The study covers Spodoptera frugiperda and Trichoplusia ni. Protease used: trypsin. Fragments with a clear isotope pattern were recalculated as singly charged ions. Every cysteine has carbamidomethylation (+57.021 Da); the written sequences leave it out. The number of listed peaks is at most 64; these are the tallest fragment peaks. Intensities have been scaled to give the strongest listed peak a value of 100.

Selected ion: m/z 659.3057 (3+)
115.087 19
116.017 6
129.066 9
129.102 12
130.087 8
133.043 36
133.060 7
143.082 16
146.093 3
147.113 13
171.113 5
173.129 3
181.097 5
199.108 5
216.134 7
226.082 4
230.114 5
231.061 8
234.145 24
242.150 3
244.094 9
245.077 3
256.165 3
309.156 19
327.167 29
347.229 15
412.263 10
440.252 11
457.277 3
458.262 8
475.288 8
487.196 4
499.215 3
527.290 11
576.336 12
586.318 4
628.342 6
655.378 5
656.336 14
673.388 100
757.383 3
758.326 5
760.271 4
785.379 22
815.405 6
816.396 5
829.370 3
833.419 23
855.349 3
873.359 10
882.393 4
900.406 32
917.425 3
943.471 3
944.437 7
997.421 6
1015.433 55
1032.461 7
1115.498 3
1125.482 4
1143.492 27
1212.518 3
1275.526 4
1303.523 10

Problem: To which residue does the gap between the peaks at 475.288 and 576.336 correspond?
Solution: Observed difference: 101.048. Matching residue: threonine (T). Residue mass: 101.048.

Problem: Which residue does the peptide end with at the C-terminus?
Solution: Lysine, symbol K.

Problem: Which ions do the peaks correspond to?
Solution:
  147.11 y1
  234.15 y2
  347.23 y3
  475.29 y4
  576.34 y5
  673.39 y6
  833.42 y7
  917.43 y15(2+)
  143.08 b2
  256.17 b3
  412.26 b4
  527.29 b5
  656.34 b6
  785.38 b7
  900.41 b8
  1015.43 b9
  1143.49 b10
  1303.52 b11
  129.10 y1-18
  130.09 y1-17
  216.13 y2-18
  457.28 y4-18
  458.26 y4-17
  655.38 y6-18
  815.41 y7-18
  816.40 y7-17
  943.47 y8-18
  882.39 b8-18
  997.42 b9-18
  499.22 b9-18(2+)
  1125.48 b10-18
  115.09 a2
  628.34 a6
  757.38 a7
  1115.50 a10
  1275.53 a11
  171.11 internal PT-28
  181.10 internal PT-18
  199.11 internal PT
  230.11 internal TQ
  231.06 internal DD
  242.15 internal QL
  244.09 internal DQ
  245.08 internal DE
  309.16 internal PTQ-18
  327.17 internal PTQ
  440.25 internal PTQL
  487.20 internal QCPT
  133.04 immonium C(cam)

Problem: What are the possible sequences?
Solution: {"AAIRDEEDDQCPTQLSK": "very strong"}

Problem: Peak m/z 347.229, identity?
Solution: The m/z 347.229 peak is y3, meaning the last 3 residues (LSK), charge 1+.

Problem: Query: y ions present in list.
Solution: y1, y2, y3, y4, y5, y6, y7 and y15.

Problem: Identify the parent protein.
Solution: WD40 repeat-containing protein SMU1 (LOC118270110, A0A9R0D673, Spodoptera frugiperda), residues 191 to 207.